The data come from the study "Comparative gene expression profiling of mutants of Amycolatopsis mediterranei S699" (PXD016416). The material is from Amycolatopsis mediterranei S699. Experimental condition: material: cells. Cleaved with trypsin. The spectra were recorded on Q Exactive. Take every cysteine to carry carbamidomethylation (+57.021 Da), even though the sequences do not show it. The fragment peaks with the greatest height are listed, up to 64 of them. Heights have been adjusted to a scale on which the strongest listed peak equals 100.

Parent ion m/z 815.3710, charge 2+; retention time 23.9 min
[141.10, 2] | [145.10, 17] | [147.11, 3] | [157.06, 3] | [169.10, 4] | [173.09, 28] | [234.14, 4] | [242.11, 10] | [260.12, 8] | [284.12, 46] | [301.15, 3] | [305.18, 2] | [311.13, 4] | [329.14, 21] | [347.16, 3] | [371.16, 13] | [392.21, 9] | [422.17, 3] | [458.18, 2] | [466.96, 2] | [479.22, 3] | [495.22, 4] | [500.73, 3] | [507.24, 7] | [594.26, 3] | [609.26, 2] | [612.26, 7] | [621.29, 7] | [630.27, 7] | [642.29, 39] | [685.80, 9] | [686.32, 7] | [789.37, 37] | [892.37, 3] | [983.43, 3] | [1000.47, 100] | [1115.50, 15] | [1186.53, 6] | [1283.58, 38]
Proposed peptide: TASSPADPNPANDSASK [99%]
PTMs: none; Calculated monoisotopic mass: 1628.7278 Da; Error: -0.2 ppm; Matched intensity: 93%; Source protein: DUF11 domain-containing protein (RAM_06845, A0A9R0NSK5); Position in protein: 247-263; Neutral mass: 1628.727 Da; Stretches of unproven order: T1-A2, P8-N9, P10-A11
Marked peaks: 141.10: internal PA-CO | 145.10: a2 | 147.11: y1 | 169.10: internal PA | 173.09: b2 | 234.14: y2 | 242.11: b3-H2O | 260.12: b3 | 284.12: internal PAD | 305.18: y3 | 329.14: b4-H2O | 347.16: b4 | 371.16: internal SPAD | 392.21: y4 | 495.22: internal PADPN | 500.73: y10^2 | 507.24: y5 | 612.26: b7-H2O | 621.29: y6 | 630.27: b7 | 642.29: y13^2 | 685.80: y14^2 | 789.37: y8 | 983.43: y10-NH3 | 1000.47: y10 | 1115.50: y11 | 1186.53: y12 | 1283.58: y13